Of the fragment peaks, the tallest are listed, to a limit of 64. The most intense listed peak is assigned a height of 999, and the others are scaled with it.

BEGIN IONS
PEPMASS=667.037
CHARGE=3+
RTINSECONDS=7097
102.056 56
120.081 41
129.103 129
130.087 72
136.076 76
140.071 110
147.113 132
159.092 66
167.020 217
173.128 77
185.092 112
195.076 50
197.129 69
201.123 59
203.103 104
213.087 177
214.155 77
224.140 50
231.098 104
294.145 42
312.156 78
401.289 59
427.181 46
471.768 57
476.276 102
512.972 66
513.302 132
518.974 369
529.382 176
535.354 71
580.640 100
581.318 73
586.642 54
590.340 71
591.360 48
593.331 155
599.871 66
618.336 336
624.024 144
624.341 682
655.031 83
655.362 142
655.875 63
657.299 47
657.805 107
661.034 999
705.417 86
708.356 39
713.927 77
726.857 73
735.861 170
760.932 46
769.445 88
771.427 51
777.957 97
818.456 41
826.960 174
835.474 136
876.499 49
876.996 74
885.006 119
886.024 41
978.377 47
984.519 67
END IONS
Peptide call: ETVDQVEELRRDLRIK - 99%
Mods: none; Bonds covered: 9 of 15; Order not fixed by the main ion series: V6-E7, L9-D12, L13-I15
Matched peaks: a1 at 102.056, y1-H2O at 129.103, y1-NH3 at 130.087, y1 at 147.113, internal TV-CO at 173.128, internal TV at 201.123, a2 at 203.103, b2-H2O at 213.087, b2 at 231.098, b3-H2O at 312.156, b4-H2O at 427.181, y4 at 529.382, y8²⁺ at 535.354, y14³⁺ at 590.340, y9-NH3²⁺ at 591.360, y9²⁺ at 599.871, y15³⁺ at 624.024, y10-NH3²⁺ at 655.875, p-H2O³⁺ at 661.034, y11-NH3²⁺ at 705.417, y11²⁺ at 713.927, b12-H2O²⁺ at 726.857, b12²⁺ at 735.861, y12-NH3²⁺ at 769.445, y12²⁺ at 777.957, y13-NH3²⁺ at 826.960, y13²⁺ at 835.474, y14-NH3²⁺ at 876.499, y14-NH3²⁺ M+1 at 876.996, y14²⁺ at 885.006

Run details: Sampled organism(s): Homo sapiens. The protein sample was treated with trypsin for digestion. The technique used to fragment the peptides was HCD.